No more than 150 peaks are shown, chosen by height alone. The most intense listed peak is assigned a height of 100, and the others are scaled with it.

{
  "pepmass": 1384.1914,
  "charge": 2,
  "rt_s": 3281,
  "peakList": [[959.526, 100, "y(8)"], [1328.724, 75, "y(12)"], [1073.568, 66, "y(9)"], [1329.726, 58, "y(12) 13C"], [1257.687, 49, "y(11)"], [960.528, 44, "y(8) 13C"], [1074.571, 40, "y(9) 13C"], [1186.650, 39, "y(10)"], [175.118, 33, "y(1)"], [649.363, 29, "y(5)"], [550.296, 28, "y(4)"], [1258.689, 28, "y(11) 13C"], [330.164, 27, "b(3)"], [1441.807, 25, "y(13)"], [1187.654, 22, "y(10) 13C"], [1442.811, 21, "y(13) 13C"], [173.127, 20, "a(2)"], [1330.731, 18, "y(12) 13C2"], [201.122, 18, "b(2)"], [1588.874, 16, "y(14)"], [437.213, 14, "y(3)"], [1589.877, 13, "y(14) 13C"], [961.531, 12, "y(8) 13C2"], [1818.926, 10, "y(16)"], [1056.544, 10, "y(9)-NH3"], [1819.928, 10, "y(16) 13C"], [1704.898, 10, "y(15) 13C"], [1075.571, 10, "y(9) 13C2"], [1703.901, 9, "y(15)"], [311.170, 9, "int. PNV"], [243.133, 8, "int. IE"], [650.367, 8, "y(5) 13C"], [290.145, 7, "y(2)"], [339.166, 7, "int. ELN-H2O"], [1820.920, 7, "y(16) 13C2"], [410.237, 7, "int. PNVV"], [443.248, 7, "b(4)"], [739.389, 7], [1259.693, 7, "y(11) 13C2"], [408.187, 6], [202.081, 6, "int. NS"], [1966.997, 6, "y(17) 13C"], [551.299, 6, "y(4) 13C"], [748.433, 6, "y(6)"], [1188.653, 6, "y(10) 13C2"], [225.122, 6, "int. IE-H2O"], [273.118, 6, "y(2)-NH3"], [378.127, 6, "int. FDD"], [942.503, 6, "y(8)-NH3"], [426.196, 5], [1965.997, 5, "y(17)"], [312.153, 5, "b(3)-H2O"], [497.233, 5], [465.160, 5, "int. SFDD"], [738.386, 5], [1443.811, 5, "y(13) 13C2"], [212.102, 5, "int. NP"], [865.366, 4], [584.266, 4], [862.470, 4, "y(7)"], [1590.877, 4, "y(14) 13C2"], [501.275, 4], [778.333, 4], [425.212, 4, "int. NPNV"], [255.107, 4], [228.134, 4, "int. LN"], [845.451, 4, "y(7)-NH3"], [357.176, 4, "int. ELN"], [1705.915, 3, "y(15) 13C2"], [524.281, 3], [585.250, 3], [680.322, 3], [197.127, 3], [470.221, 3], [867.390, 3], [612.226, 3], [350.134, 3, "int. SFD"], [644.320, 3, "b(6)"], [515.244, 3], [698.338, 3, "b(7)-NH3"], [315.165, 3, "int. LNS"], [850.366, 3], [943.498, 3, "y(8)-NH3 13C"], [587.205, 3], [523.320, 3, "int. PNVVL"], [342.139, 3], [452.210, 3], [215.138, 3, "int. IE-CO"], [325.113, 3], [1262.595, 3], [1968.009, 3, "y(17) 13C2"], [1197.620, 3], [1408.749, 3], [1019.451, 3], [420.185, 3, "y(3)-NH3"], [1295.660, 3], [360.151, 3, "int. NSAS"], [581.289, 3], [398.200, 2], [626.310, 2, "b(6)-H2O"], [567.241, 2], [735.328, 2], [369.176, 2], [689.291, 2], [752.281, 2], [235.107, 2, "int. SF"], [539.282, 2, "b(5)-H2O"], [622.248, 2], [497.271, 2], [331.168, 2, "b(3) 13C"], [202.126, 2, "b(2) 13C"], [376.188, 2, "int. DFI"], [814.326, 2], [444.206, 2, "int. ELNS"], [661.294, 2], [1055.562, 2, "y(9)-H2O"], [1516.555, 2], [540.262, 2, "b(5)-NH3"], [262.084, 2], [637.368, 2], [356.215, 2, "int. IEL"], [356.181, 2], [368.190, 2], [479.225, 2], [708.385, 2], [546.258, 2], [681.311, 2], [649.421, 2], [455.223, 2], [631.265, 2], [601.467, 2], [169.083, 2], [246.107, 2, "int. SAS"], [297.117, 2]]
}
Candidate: SIELNSASFDDFIAALNPNVVLFDR (prob. 0.99)
PTMs: none | Elemental formula: C125H191N31O40 | Monoisotopic mass: 2766.3865 Da | Precursor error: -6.6 ppm | Intensity explained: 87% | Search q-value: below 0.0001

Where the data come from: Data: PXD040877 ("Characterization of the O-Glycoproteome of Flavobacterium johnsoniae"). Species: Flavobacterium johnsoniae UW101. Sample conditions: strain: UW101; material: soluble fraction; extract: SDS-PAGE gel bands, trypsin digest. Digestion protease: trypsin. The instrument used was Orbitrap Fusion Lumos.